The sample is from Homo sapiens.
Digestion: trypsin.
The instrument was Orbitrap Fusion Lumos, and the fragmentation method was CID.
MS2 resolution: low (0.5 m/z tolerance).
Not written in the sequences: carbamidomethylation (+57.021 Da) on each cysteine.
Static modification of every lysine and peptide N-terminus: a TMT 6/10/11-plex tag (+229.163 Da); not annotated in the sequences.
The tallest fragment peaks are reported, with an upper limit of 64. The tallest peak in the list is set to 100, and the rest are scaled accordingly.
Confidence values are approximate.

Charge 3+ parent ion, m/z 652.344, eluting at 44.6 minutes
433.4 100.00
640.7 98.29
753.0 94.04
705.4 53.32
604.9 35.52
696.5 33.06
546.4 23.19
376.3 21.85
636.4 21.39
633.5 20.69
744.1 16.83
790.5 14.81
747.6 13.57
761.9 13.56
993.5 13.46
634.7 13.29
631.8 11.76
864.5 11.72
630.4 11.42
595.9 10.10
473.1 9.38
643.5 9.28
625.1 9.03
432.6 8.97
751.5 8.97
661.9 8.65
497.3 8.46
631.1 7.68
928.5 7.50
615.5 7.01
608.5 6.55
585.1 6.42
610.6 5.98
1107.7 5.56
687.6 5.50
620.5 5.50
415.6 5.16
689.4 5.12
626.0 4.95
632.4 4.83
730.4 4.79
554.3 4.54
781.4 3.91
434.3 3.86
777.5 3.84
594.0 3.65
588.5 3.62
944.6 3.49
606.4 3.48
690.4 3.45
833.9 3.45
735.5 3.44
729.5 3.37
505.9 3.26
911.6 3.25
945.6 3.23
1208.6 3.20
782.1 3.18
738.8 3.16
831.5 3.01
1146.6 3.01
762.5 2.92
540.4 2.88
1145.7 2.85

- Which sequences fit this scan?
  SSAEM[Oxidation]IENTNSLGK
Conf.: near certain
Lower-ranked matches: none found

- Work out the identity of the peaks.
    433.4 y2
  546.4 y3
  633.5 y4
  747.6 y5
  751.5 b5
  864.5 b6
  993.5 b7
  497.3 b7++
  1107.7 b8
  554.3 b8++
  1208.6 b9
  604.9 b9++
  661.9 b10++
  705.4 b11++
  761.9 b12++
  790.5 b13++
  615.5 y4-H2O
  729.5 y5-H2O
  944.6 y7-H2O
  473.1 y7-H2O++
  595.9 b9-H2O++
  696.5 b11-H2O++
  753.0 b12-H2O++
  781.4 b13-H2O++
  376.3 y1 or a2
  434.3 y2 isotope

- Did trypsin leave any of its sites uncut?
  Missed cleavages: none.

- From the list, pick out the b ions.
  b5, b6, b7, b8, b9, b10, b11, b12 and b13.

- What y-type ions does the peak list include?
  y2, y3, y4 and y5.

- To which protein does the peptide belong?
  Zinc finger MYM-type protein 4 (ZMYM4, Q5VZL5), residues 539 to 552.